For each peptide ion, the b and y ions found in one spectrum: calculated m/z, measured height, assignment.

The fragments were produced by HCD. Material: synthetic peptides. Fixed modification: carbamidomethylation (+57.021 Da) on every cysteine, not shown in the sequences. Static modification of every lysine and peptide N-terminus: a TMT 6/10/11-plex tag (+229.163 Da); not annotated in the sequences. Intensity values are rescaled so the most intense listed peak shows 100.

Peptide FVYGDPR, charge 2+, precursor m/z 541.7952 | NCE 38
175.119=21 = y1+
272.172=100 = y2+
377.239=10 = b1+
476.307=5 = b2+
639.370=1 = b3+
696.392=1 = b4+
811.419=13 = b5+

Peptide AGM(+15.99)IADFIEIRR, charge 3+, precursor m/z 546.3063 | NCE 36
120.081=20 = imm. F
175.119=31 = y1+
222.656=18 = y3++
287.177=2 = y4++
301.207=4 = b1+
331.220=1 = y2+
343.719=6 = y5++
358.229=7 = b2+
417.253=100 = y6++
444.304=6 = y3+
474.767=4 = y7++
505.264=15 = b3+
510.285=3 = y8++
566.827=4 = y9++
573.347=10 = y4+
618.348=7 = b4+
686.431=5 = y5+
689.385=2 = b5+
731.900=2 = b11++
804.412=10 = b6+
833.499=3 = y6+
948.526=2 = y7+
951.481=2 = b7+

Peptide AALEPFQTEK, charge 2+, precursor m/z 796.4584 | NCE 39
301.207=60 = b1+
372.244=100 = b2+
376.276=51 = y1+
485.328=67 = b3+
489.777=2 = y6++
505.318=20 = y2+
606.366=28 = y3+
614.371=89 = b4+
711.424=6 = b5+
734.425=15 = y4+
858.492=7 = b6+
881.493=7 = y5+
978.546=53 = y6+
986.551=5 = b7+
1087.599=2 = b8+
1107.588=8 = y7+
1216.641=3 = b9+
1220.672=5 = y8+
1291.710=6 = y9+

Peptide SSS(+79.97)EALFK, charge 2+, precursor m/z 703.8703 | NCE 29
317.202=23 = b1+
376.276=100 = y1+
404.234=17 = b2+
523.344=43 = y2+
636.428=24 = y3+
700.275=7 = b4+
707.465=30 = y4+
771.312=10 = b5+
836.508=29 = y5+
884.396=11 = b6+
1031.465=12 = b7+

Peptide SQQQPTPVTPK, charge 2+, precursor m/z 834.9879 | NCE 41
317.202=26 = b1+
376.276=27 = y1+
445.261=29 = b2+
473.328=100 = y2+
573.319=42 = b3+
701.378=41 = b4+
770.497=21 = y5+
798.431=3 = b5+
899.478=14 = b6+
968.598=8 = y7+
1095.600=6 = b8+
1196.647=3 = b9+

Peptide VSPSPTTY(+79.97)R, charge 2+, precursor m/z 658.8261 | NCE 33
175.119=55 = y1+
329.239=100 = b1+
416.271=79 = b2+
418.149=5 = y2+
513.323=3 = b3+
519.196=5 = y3+
600.355=42 = b4+
717.297=22 = y5+
798.456=12 = b6+
804.329=13 = y6+
899.504=11 = b7+
901.382=50 = y7+
988.414=61 = y8+
1142.533=12 = b8+